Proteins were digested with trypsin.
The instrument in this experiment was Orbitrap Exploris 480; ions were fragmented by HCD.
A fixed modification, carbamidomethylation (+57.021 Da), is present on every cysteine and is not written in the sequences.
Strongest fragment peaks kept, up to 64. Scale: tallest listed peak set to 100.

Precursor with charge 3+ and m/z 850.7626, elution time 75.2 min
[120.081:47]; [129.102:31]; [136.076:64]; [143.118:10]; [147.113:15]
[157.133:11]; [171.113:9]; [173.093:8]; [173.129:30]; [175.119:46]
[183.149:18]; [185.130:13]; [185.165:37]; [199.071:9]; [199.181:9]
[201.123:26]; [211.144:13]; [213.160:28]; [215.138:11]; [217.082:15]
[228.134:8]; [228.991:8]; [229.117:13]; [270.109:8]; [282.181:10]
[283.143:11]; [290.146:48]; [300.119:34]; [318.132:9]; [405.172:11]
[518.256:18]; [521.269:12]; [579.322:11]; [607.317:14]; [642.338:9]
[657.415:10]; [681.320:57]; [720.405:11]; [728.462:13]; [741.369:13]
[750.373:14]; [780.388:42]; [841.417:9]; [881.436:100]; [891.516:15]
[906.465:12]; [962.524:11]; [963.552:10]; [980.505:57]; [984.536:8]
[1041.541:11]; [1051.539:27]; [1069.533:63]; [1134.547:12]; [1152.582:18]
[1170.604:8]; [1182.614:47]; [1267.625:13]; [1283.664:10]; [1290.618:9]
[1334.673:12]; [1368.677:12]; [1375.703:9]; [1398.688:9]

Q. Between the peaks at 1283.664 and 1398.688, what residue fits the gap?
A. Subtraction gives 115.024, which matches the residue mass of aspartate (D) (115.027).

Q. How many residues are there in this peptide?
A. Number of residues: 23.

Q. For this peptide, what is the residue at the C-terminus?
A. Arginine [R].

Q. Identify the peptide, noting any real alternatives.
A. {"LDIGAHIEGYITDTAVTVYLDDR": "firm, 99%"}

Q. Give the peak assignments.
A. Y immonium (136.076) | int(IG-CO) (143.118) | int(IG) (171.113) | int(TA) (173.093) | y1 (175.119) | int(TD-H2O) (199.071) | a2 (201.123) | int(IT) (215.138) | int(TD) (217.082) | b2 (229.117) | y2 (290.146) | int(TDT-H2O) (300.119) | int(TDT) (318.132) | y3 (405.172) | y4 (518.256) | a6 (579.322) | b6 (607.317) | b12++ (642.338) | y5 (681.320) | b7 (720.405) | y13++ (741.369) | b14++ (750.373) | y6 (780.388) | y7 (881.436) | b9 (906.465) | y8 (980.505) | a10 (1041.541) | y9 (1051.539) | b10 (1069.533) | y10 (1152.582) | b11 (1182.614) | y11 (1267.625) | b12 (1283.664) | y12 (1368.677) | b13 (1398.688)

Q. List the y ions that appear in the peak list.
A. y1, y2, y3, y4, y5, y6, y7, y8, y9, y10, y11, y12 and y13.